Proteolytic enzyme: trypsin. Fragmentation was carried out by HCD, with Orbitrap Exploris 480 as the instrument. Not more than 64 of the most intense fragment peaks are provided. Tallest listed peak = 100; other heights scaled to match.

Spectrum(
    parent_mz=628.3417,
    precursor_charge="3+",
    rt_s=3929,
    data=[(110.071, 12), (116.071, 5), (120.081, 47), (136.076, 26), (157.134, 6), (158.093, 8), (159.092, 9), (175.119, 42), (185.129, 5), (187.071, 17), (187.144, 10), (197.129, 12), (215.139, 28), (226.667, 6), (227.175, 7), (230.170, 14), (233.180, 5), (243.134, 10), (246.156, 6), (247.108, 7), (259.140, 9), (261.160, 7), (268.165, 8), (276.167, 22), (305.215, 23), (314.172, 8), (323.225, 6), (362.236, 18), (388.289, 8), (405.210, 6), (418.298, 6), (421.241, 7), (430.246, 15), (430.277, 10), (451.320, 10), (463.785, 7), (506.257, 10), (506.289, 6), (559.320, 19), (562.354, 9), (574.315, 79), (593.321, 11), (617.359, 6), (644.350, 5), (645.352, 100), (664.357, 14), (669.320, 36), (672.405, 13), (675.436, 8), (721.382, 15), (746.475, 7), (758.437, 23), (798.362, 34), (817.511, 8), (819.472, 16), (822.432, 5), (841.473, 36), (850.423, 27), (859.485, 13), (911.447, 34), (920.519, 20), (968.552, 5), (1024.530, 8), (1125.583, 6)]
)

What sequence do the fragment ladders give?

The precursor at m/z 628.3417 with charge 3+ has a neutral mass of 1882.003 Da.

y ladder from the C-terminus, baseline water + proton = 19.018:
y1 175.119: +156.101 = R
y2 276.167: +101.048 = T
y3 405.210: +129.043 = E
y4 506.257: +101.047 = T
y5 669.320: +163.063 = Y
y6 798.362: +129.042 = E
y7 911.447: +113.085 = L/I
y8 1024.530: +113.083 = L/I
y9 1125.583: +101.053 = T
From: last y ion; to: whole peptide (MH+); difference: 757.43 = a gap of unknown composition

b ladder (N-terminus first), start = proton (1.007):
b1 362.236: +361.229 = G with the terminal +304.21
b3 574.315: +212.079 = perhaps D + P (order unknown)
b4 645.352: +71.037 = A
b5 758.437: +113.085 = L/I
b6 859.485: +101.048 = T

Combined: (+304.21)-G[212.079 Da]ALTLLEYTETR. These steps give only the mass of each gap. Each L may be isoleucine.

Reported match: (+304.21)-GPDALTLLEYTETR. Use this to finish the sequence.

PD weighs 212.080, for the gap of 212.079.
Whole peptide: calculated 1882.001 Da, measured 1882.003.

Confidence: very high
Interpreted peaks: 175.119: y1+, 276.167: y2+, 405.210: y3+, 506.257: y4+, 669.320: y5+, 798.362: y6+, 911.447: y7+, 1024.530: y8+, 1125.583: y9+, 362.236: b1+, 574.315: b3+, 645.352: b4+, 758.437: b5+, 859.485: b6+, 158.093: y1-NH3+, 259.140: y2-NH3+, 841.473: b6-H2O+, 617.359: a4+, 157.134: int. AL-CO, 185.129: int. AL, 187.071: int. DA, 187.144: int. LT-CO, 197.129: int. LT-H2O, 215.139: int. LT, 227.175: int. LL, 243.134: int. LE, 136.076: immonium Y, 305.215: tag ion